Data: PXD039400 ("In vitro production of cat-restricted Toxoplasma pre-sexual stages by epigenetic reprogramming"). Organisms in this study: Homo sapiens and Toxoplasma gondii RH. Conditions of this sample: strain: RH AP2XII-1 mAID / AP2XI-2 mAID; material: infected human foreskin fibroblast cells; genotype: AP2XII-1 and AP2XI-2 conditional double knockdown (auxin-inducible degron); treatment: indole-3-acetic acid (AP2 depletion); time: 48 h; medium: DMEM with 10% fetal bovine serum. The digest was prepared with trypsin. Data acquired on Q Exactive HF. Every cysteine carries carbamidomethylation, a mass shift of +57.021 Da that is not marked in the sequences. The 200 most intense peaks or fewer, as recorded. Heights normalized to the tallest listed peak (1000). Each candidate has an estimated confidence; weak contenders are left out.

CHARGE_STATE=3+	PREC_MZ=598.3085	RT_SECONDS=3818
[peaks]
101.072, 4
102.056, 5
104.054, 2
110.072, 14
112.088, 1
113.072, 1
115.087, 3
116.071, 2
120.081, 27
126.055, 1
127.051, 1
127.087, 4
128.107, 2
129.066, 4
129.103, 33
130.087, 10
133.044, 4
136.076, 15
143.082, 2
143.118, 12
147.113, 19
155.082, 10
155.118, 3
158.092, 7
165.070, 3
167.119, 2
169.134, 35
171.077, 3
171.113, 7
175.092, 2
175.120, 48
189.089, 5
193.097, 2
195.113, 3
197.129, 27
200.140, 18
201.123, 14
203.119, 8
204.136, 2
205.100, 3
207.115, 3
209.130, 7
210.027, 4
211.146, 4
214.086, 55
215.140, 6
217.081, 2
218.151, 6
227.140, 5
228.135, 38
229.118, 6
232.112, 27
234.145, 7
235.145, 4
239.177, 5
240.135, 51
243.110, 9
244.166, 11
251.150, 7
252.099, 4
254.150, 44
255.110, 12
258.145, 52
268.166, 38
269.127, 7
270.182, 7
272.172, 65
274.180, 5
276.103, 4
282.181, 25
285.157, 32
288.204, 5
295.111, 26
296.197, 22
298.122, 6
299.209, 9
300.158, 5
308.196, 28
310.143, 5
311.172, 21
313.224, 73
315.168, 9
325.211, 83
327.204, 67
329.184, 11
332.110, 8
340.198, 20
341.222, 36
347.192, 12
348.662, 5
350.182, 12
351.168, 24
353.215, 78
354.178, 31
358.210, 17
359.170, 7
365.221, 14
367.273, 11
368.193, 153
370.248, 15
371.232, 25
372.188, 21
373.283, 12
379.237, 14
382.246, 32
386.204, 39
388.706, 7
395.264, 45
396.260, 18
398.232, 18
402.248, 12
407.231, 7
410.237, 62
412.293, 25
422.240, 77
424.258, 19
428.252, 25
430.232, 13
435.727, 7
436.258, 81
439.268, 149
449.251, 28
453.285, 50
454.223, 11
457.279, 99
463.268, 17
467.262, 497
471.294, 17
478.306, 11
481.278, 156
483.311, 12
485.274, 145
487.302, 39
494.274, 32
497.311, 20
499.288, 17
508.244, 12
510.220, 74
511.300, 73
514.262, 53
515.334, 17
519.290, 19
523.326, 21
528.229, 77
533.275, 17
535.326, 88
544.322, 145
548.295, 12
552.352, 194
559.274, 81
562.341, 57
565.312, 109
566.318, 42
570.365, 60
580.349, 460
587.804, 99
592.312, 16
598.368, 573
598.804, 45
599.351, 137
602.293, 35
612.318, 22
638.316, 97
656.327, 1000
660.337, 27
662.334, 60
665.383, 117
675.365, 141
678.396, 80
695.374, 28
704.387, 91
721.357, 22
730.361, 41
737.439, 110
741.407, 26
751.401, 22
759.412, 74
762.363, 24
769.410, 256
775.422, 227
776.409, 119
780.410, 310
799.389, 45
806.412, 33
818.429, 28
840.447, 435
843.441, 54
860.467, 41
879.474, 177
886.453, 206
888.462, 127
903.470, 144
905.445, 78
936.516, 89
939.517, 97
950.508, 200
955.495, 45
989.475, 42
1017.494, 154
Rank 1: RGPSLFTEETMGPSKR, 0.90
Intensity explained: 12%
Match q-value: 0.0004
Species: Toxoplasma gondii
Residues the ladder does not order: R1-L5, F6-T7, P13-K15
Explained peaks: [(1017.494, "b9"), (544.322, "y5"), (675.365, "y6"), (888.462, "b8"), (776.409, "y7"), (559.274, "y10-H2O^2"), (905.445, "y8"), (759.412, "b7"), (511.300, "b5"), (175.120, "y1"), (860.467, "a8"), (487.302, "y4"), (494.274, "b5-NH3"), (120.081, "imm(F)"), (741.407, "b7-H2O"), (592.312, "precursor-H2O^3"), (329.184, "y6-H2O^2"), (158.092, "y1-NH3"), (435.727, "b8-H2O^2"), (388.706, "y7^2"), (102.056, "imm(E)"), (235.145, "y4-H2O^2"), (104.054, "imm(M)"), (112.088, "imm(R-NH3)")]
Looks chimeric with: VGPVALPPDAEK (2+, m/z 596.83): y1 147.113, b3 254.150, y3 347.192, b5 424.258, y6 656.327, y7 769.410, y8 840.447, y9 939.517